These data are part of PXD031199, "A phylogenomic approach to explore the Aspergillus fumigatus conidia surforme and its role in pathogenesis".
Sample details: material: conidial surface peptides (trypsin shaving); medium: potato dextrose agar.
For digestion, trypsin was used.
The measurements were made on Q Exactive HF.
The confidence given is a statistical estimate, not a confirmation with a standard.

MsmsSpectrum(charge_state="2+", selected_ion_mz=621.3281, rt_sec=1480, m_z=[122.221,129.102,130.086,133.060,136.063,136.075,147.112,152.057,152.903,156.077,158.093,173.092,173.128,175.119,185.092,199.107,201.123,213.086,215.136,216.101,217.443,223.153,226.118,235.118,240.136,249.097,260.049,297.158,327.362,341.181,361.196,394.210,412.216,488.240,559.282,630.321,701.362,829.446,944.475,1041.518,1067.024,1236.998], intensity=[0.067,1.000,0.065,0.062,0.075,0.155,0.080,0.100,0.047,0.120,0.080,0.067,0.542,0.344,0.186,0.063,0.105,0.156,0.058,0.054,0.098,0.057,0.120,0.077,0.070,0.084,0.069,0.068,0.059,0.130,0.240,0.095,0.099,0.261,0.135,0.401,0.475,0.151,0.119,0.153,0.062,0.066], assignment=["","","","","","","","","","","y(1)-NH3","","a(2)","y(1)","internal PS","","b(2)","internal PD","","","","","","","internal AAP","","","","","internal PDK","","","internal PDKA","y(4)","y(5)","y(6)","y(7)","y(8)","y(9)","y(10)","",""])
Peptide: SIPDKAAAPSER 0.99
Modified residues: none | Theoretical neutral mass: 1240.6412 Da | Share of listed intensity explained: 52% | Bonds covered: 8 of 11 | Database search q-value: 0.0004 | Peptide ends: one end was not made by the enzyme